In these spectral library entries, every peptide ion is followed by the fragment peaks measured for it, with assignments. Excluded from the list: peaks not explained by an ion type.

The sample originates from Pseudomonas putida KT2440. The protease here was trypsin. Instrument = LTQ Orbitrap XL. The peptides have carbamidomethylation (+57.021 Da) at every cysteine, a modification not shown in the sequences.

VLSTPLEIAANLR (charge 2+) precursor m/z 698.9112
'175.119': 2 y1
'183.149': 7 internal PL-CO
'185.164': 61 a2
'211.143': 5 internal PL
'213.159': 47 b2
'282.181': 10 b3-H2O
'300.192': 4 b3
'340.188': 4 internal PLE
'383.227': 11 b4-H2O
'473.286': 4 y4
'498.794': 32 y9^2+
'544.319': 17 y5
'657.402': 17 y6
'786.444': 20 y7
'899.531': 5 y8
'996.581': 100 y9
'1184.659': 40 y11
How sure: 0.99

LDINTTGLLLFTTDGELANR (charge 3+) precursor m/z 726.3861
'175.120': 17 y1
'199.181': 17 internal LL-CO
'201.124': 26 a2
'227.175': 4 internal LL
'229.118': 28 b2
'289.163': 9 y2
'360.197': 28 y3
'473.282': 35 y4
'659.348': 100 y6
'774.375': 70 y7
'811.420': 17 b8-NH3
'828.440': 24 b8
'875.423': 81 y8
'923.522': 9 b9-H2O
'924.504': 10 b9-NH3
'941.541': 26 b9
'976.465': 82 y9
'1105.534': 9 y10-H2O
'1123.537': 56 y10
How sure: 0.99